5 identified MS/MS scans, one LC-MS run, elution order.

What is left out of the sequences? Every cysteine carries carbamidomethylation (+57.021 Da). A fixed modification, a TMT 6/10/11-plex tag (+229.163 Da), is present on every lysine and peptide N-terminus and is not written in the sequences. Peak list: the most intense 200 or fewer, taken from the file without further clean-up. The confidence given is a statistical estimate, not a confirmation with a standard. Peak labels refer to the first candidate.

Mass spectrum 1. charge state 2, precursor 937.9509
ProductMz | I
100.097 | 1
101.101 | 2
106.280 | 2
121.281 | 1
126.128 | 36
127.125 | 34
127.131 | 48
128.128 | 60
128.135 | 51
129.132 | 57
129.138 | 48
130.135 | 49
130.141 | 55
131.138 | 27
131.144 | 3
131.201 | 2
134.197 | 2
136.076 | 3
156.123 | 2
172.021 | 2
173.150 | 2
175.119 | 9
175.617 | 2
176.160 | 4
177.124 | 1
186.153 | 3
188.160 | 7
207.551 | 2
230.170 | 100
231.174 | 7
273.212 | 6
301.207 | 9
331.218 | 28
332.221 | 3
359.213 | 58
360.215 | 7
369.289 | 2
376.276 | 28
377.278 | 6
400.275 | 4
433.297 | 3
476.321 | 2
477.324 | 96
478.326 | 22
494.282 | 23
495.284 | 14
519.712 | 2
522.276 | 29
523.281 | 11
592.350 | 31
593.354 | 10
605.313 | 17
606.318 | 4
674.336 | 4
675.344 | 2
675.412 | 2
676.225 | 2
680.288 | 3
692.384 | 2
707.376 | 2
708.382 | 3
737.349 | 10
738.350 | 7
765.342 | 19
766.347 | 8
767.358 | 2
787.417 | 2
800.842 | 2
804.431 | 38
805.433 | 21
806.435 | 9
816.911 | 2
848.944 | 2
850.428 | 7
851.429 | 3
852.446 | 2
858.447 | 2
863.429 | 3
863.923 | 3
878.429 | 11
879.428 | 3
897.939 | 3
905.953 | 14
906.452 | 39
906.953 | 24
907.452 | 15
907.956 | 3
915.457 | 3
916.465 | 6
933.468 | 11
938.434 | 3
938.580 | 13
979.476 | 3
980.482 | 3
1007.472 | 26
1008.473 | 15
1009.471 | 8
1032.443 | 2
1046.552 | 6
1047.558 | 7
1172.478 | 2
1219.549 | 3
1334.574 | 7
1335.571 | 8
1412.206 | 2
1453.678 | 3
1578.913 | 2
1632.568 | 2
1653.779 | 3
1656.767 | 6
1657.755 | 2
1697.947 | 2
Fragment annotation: y1 at 376.276, y2 at 477.324, y3 at 592.350, y4 at 707.376, y5 at 804.431, y6 at 933.468, y7 at 1046.552, b1 at 359.213, b2 at 522.276, y6-H2O at 915.457, b3-CH4SO at 605.313, b4-CH4SO at 765.342, b5-CH4SO at 878.429, b6-CH4SO at 1007.472, b8-CH4SO at 1219.549, b9-CH4SO at 1334.574, a1 at 331.218, a2 at 494.282, p-CH4SO(2+) at 905.953, imm. Y at 136.076, cleaved tag at 230.170, reporter at 126.128, reporter at 127.125, reporter at 127.131, reporter at 128.128, reporter at 128.135, reporter at 129.132, reporter at 129.138, reporter at 130.135, reporter at 130.141, reporter at 131.138, reporter at 131.144, cleaved tag 13C at 231.174, a1 13C at 332.221, b1 13C at 360.215, y1 13C at 377.278, y2 13C at 478.326, a2 13C at 495.284, b2 13C at 523.281, y3 13C at 593.354, b3-CH4SO 13C at 606.318, b4-CH4SO 13C at 766.347, y5 13C at 805.433, y5 13C2 at 806.435, b5-CH4SO 13C at 879.428, b6-CH4SO 13C at 1008.473, b6-CH4SO 13C2 at 1009.471, y7 13C at 1047.558, b9-CH4SO 13C at 1335.571
Top candidate: EYM[Oxidation]CIEPDDTK
Match confidence: 0.99

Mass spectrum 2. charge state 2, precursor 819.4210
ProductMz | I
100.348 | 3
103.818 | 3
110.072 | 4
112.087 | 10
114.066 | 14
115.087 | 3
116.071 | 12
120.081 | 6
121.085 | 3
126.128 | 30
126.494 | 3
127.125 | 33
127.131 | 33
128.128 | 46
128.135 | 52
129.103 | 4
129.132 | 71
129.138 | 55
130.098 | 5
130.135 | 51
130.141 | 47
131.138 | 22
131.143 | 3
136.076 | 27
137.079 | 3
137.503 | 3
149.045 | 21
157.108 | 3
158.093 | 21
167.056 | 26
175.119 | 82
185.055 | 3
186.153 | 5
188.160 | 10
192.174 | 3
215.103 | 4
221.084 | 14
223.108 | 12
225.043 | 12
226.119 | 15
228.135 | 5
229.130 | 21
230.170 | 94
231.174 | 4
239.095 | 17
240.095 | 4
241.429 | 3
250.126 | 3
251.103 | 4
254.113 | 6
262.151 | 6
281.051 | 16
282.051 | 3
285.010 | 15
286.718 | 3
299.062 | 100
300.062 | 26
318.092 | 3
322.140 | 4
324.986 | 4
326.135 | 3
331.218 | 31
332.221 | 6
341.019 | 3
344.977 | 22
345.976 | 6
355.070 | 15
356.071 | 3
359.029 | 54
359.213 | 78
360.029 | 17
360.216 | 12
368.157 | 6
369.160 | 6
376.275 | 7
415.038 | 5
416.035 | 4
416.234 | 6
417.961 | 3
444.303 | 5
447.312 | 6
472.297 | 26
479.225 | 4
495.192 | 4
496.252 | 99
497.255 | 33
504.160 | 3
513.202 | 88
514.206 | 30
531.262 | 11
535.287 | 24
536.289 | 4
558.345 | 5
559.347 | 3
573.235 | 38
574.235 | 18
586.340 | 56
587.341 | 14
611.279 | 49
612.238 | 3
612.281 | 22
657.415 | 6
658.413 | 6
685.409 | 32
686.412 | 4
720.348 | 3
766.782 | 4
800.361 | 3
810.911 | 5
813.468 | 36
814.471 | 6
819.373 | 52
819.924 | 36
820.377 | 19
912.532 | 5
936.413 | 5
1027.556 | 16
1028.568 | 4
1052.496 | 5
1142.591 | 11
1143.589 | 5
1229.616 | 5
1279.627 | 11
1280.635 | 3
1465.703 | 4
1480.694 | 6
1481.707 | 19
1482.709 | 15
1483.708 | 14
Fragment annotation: y1 at 175.119, y4 at 496.252, y5 at 611.279, y9 at 1052.496, y11 at 1279.627, b1 at 359.213, b2 at 472.297, b3 at 586.340, b4 at 685.409, b5 at 813.468, b6 at 912.532, b7 at 1027.556, b8 at 1142.591, b9 at 1229.616, y1-H2O at 157.108, y1-NH3 at 158.093, y2-NH3 at 229.130, y4-NH3 at 479.225, y8-NH3 at 936.413, a1 at 331.218, a2 at 444.303, a3 at 558.345, a4 at 657.415, p-NH3(2+) at 810.911, internal VD at 215.103, internal SY-CO at 223.108, internal LN at 228.135, internal SY at 251.103, internal DDS at 318.092, internal SYA at 322.140, imm. R-NH3 at 112.087, imm. Y at 136.076, cleaved tag at 230.170, reporter at 126.128, reporter at 127.125, reporter at 127.131, reporter at 128.128, reporter at 128.135, reporter at 129.132, reporter at 129.138, reporter at 130.135, reporter at 130.141, reporter at 131.138, reporter at 131.143, imm. Y 13C at 137.079, cleaved tag 13C at 231.174, a1 13C at 332.221, b1 13C at 360.216, y4 13C at 497.255, a3 13C at 559.347, b3 13C at 587.341, y5 13C at 612.281, b4 13C at 686.412, b5 13C at 814.471, b7 13C at 1028.568, b8 13C at 1143.589, y11 13C at 1280.635
Top candidate: ELNVQVDDSYAR
Match confidence: 0.99

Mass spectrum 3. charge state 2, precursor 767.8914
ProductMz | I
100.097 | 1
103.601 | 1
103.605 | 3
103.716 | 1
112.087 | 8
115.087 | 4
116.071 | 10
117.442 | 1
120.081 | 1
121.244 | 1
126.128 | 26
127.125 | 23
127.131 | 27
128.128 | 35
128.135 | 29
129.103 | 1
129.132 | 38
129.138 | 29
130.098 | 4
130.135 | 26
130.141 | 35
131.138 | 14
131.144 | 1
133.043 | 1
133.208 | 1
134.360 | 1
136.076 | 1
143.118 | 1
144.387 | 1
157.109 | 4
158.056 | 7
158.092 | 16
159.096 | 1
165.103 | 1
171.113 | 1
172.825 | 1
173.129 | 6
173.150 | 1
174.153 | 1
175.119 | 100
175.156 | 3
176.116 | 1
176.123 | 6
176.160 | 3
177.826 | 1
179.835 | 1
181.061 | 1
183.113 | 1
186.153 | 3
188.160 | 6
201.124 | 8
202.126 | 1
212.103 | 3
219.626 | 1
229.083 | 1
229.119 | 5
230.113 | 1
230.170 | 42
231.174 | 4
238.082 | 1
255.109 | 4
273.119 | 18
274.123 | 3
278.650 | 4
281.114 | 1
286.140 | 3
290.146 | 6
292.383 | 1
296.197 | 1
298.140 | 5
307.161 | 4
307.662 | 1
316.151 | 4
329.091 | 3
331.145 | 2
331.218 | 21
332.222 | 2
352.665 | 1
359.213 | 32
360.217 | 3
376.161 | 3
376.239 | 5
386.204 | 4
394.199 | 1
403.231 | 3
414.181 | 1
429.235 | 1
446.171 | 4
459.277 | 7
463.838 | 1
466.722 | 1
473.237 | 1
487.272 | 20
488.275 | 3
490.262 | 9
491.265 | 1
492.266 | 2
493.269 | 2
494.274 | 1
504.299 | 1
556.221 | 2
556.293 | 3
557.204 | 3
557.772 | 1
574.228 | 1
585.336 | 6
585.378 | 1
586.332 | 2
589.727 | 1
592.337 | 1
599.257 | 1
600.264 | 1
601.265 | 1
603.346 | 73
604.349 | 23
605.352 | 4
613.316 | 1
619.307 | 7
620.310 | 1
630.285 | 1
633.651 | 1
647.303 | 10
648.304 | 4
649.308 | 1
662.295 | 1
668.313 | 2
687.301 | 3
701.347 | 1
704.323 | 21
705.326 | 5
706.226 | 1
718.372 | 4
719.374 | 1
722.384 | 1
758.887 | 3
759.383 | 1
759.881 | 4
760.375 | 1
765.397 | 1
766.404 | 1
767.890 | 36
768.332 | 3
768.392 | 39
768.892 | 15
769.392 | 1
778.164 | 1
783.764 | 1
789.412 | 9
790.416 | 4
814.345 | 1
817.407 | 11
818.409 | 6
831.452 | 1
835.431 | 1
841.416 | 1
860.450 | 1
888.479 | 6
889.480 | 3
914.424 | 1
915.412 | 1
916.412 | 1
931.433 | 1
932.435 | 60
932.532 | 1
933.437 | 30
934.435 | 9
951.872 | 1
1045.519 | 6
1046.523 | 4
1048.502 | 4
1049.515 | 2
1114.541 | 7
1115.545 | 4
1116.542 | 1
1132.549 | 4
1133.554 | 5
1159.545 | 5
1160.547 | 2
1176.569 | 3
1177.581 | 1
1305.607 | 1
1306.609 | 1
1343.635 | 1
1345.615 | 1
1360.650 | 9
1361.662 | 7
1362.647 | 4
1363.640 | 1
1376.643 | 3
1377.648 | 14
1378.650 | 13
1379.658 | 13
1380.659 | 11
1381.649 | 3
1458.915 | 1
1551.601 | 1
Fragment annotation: y1 at 175.119, y2 at 290.146, y3 at 403.231, y4 at 490.262, y5 at 603.346, y6 at 718.372, y7 at 831.452, y8 at 888.479, y9 at 1048.502, y10 at 1176.569, b1 at 359.213, b2 at 487.272, b3 at 647.303, b4 at 704.323, b5 at 817.407, b6 at 932.435, b7 at 1045.519, b8 at 1132.549, b10 at 1360.650, y1-H2O at 157.109, y1-NH3 at 158.092, y2-NH3 at 273.119, y3-NH3 at 386.204, y4-NH3 at 473.237, y5-H2O at 585.336, y6-NH3 at 701.347, y10-NH3 at 1159.545, b4-NH3 at 687.301, b6-H2O at 914.424, b6-NH3 at 915.412, b8-H2O at 1114.541, b10-NH3 at 1343.635, a1 at 331.218, a2 at 459.277, a3 at 619.307, a5 at 789.412, p-H2O(2+) at 758.887, p(2+) at 767.890, internal GL-CO at 143.118, internal GL at 171.113, internal LS-CO at 173.129, internal LS-H2O at 183.113, internal LS at 201.124, internal LD at 229.119, internal GLD at 286.140, internal DLS-H2O at 298.140, internal DLS at 316.151, internal CGL at 331.145, internal LDLS at 429.235, internal CGLD at 446.171, imm. R-NH3 at 112.087, imm. C(cam) at 133.043, cleaved tag at 230.170, reporter at 126.128, reporter at 127.125, reporter at 127.131, reporter at 128.128, reporter at 128.135, reporter at 129.132, reporter at 129.138, reporter at 130.135, reporter at 130.141, reporter at 131.138, reporter at 131.144, y1-NH3 13C at 159.096, y1 13C at 176.123, internal LS 13C at 202.126, cleaved tag 13C at 231.174, y2-NH3 13C at 274.123, a1 13C at 332.222, b1 13C at 360.217, b2 13C at 488.275, y4 13C at 491.265, y5 13C at 604.349, y5 13C2 at 605.352, a3 13C at 620.310, b3 13C at 648.304, b3 13C2 at 649.308, b4 13C at 705.326, y6 13C at 719.374, p-H2O(2+) 13C at 759.383, p(2+) 13C at 768.392, p(2+) 13C2 at 768.892, p(2+) 13C3 at 769.392, a5 13C at 790.416, b5 13C at 818.409, y8 13C at 889.480, b6-NH3 13C at 916.412, b6 13C at 933.437, b6 13C2 at 934.435, b7 13C at 1046.523, b8-H2O 13C at 1115.545, b8-H2O 13C2 at 1116.542, b8 13C at 1133.554, y10-NH3 13C at 1160.547, y10 13C at 1177.581, b10 13C at 1361.662
Top candidate: EQCGLDLSIDR
Match confidence: 0.99

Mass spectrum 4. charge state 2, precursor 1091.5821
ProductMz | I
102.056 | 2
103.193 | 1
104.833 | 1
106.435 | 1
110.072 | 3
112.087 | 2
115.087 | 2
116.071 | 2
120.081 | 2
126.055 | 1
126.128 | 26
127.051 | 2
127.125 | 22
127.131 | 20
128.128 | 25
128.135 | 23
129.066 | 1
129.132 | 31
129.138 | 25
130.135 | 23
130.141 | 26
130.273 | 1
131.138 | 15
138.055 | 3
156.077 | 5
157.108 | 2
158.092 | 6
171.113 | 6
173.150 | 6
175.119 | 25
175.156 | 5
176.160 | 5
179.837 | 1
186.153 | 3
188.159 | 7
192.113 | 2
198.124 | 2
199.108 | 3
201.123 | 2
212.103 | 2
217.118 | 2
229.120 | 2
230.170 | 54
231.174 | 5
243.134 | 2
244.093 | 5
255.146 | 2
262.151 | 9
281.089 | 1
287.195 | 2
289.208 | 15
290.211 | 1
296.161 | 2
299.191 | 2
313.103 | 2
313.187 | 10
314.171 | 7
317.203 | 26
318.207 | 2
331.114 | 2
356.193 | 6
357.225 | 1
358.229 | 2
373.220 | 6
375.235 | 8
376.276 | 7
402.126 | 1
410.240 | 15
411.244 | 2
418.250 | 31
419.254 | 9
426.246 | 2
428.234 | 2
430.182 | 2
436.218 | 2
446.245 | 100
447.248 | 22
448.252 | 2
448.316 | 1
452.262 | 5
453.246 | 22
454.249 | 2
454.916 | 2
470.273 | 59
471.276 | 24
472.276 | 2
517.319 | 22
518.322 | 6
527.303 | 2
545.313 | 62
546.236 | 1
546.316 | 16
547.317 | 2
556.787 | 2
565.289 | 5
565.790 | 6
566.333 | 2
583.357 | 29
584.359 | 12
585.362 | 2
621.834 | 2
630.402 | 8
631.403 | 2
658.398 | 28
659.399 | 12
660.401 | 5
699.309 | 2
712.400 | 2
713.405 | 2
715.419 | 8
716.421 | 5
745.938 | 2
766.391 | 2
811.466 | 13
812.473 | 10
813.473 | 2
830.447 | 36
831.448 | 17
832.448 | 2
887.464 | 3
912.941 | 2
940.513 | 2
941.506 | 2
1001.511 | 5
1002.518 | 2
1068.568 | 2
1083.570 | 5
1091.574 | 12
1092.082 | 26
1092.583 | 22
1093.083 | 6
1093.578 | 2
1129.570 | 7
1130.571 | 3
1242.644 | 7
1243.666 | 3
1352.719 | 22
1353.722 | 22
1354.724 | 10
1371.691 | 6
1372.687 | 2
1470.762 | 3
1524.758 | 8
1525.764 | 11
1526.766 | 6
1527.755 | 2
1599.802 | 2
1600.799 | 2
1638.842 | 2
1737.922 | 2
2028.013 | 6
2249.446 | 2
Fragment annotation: y1 at 175.119, y3 at 373.220, y4 at 470.273, y5 at 583.357, y6 at 712.400, y7 at 811.466, y8 at 940.513, y9(2+) at 527.303, y12 at 1352.719, y14 at 1524.758, b1 at 317.203, b2 at 446.245, b3 at 545.313, b4 at 658.398, b5 at 715.419, b6 at 830.447, b7 at 887.464, b8 at 1001.511, b9 at 1129.570, b10 at 1242.644, b11 at 1371.691, b12 at 1470.762, b13 at 1599.802, y1-H2O at 157.108, y1-NH3 at 158.092, y3-NH3 at 356.193, y4-H2O at 452.262, y4-NH3 at 453.246, y5-NH3 at 566.333, b2-H2O at 428.234, a1 at 289.208, a2 at 418.250, a3 at 517.319, a4 at 630.402, internal IG at 171.113, internal PT at 199.108, internal EV-CO at 201.123, internal EV at 229.120, internal IE at 243.134, internal PPT at 296.161, imm. E at 102.056, imm. R-NH3 at 112.087, cleaved tag at 230.170, reporter at 126.128, reporter at 127.125, reporter at 127.131, reporter at 128.128, reporter at 128.135, reporter at 129.132, reporter at 129.138, reporter at 130.135, reporter at 130.141, reporter at 131.138, cleaved tag 13C at 231.174, a1 13C at 290.211, b1 13C at 318.207, a2 13C at 419.254, b2 13C at 447.248, b2 13C2 at 448.252, y4-NH3 13C at 454.249, y4 13C at 471.276, y4 13C2 at 472.276, a3 13C at 518.322, b3 13C at 546.316, b3 13C2 at 547.317, y5 13C at 584.359, y5 13C2 at 585.362, a4 13C at 631.403, b4 13C at 659.399, b4 13C2 at 660.401, y6 13C at 713.405, b5 13C at 716.421, y7 13C at 812.473, y7 13C2 at 813.473, b6 13C at 831.448, b6 13C2 at 832.448, b8 13C at 1002.518, b9 13C at 1130.571, y12 13C at 1353.722, y12 13C2 at 1354.724, b11 13C at 1372.687, y14 13C at 1525.764, y14 13C2 at 1526.766, b13 13C at 1600.799
Top candidate: SEVIGDGNQIEVEIPPTR
Match confidence: 0.99

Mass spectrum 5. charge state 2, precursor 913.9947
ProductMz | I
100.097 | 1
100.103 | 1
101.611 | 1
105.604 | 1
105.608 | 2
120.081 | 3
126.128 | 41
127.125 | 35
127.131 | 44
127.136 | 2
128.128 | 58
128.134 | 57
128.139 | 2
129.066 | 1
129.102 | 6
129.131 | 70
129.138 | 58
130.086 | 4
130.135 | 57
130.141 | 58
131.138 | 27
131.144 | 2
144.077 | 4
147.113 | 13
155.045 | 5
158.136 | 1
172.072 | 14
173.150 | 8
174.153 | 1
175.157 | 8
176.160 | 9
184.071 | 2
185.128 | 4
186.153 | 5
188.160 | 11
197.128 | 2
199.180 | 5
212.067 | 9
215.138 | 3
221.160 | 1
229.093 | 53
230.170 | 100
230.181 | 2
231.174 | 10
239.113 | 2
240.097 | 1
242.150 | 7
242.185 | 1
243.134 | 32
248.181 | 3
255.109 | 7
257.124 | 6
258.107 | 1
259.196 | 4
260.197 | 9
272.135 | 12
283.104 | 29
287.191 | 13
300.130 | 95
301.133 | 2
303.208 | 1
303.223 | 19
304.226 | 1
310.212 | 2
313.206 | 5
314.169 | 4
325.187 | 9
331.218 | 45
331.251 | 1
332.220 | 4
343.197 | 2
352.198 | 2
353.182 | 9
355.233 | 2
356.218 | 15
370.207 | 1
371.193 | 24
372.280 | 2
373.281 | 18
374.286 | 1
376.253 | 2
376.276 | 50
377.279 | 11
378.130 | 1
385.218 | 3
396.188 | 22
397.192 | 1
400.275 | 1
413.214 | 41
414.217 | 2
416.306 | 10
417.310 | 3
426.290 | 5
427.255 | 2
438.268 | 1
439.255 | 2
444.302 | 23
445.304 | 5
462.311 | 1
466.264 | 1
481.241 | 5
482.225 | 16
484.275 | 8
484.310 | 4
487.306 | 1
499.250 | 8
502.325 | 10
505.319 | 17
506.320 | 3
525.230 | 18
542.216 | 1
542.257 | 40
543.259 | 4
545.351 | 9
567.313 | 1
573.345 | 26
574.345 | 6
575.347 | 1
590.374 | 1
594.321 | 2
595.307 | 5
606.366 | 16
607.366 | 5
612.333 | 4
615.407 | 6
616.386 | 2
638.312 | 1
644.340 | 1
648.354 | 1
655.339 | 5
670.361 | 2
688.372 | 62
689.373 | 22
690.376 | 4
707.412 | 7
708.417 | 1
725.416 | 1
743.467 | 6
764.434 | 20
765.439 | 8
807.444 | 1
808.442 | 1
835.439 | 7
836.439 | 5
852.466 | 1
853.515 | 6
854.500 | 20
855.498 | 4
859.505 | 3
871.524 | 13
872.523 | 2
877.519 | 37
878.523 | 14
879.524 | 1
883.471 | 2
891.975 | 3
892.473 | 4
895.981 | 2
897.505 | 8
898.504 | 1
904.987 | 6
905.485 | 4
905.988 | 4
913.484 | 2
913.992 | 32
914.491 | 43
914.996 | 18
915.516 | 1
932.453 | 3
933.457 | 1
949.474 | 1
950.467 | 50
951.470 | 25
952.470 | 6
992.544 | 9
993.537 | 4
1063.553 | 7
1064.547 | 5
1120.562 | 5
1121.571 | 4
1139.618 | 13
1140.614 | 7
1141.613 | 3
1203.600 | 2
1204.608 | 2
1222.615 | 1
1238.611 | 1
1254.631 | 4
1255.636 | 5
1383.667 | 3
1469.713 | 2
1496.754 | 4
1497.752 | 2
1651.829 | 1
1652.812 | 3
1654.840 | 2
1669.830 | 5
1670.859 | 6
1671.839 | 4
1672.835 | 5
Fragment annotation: y1 at 376.276, y2 at 505.319, y3 at 606.366, y4 at 707.412, y5 at 764.434, y6 at 877.519, y7 at 992.544, y8 at 1139.618, y9 at 1254.631, y11 at 1496.754, b1 at 331.218, b2 at 444.302, b3 at 573.345, b4 at 688.372, b5 at 835.439, b6 at 950.467, b7 at 1063.553, b8 at 1120.562, y2-H2O at 487.306, y6-H2O at 859.505, b2-H2O at 426.290, b4-H2O at 670.361, b6-H2O at 932.453, b9-H2O at 1203.600, a1 at 303.223, a2 at 416.306, a3 at 545.351, a5 at 807.444, p-H2O(2+) at 904.987, p(2+) at 913.992, internal DFD at 378.130, imm. F at 120.081, cleaved tag at 230.170, reporter at 126.128, reporter at 127.125, reporter at 127.131, reporter at 127.136, reporter at 128.128, reporter at 128.134, reporter at 128.139, reporter at 129.131, reporter at 129.138, reporter at 130.135, reporter at 130.141, reporter at 131.138, reporter at 131.144, cleaved tag 13C at 231.174, a1 13C at 304.226, b1 13C at 332.220, y1 13C at 377.279, a2 13C at 417.310, b2 13C at 445.304, y2 13C at 506.320, b3 13C at 574.345, b3 13C2 at 575.347, y3 13C at 607.366, b4 13C at 689.373, b4 13C2 at 690.376, y4 13C at 708.417, y5 13C at 765.439, b5 13C at 836.439, y6 13C at 878.523, y6 13C2 at 879.524, p-H2O(2+) 13C at 905.485, p-H2O(2+) 13C2 at 905.988, p(2+) 13C at 914.491, p(2+) 13C2 at 914.996, b6-H2O 13C at 933.457, b6 13C at 951.470, b6 13C2 at 952.470, b7 13C at 1064.547, b8 13C at 1121.571, y8 13C at 1140.614, y8 13C2 at 1141.613, b9-H2O 13C at 1204.608, y9 13C at 1255.636, y11 13C at 1497.752
Top candidate: TLEDFDLGTTEK
Match confidence: 0.99

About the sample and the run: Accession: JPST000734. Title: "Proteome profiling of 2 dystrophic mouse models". In terms of species, the sample is from Mus musculus. Sample details: strain: C57BL/6 background; material: tibialis anterior muscle; health: mixed: healthy and Duchenne muscular dystrophy models; multiplexed genotypes: wild type, mdx, mdx52 (3 mice each); fraction: IEF fraction 13. The peptides come from proteins digested with trypsin. Mass spectrometer Q Exactive, fragmentation HCD.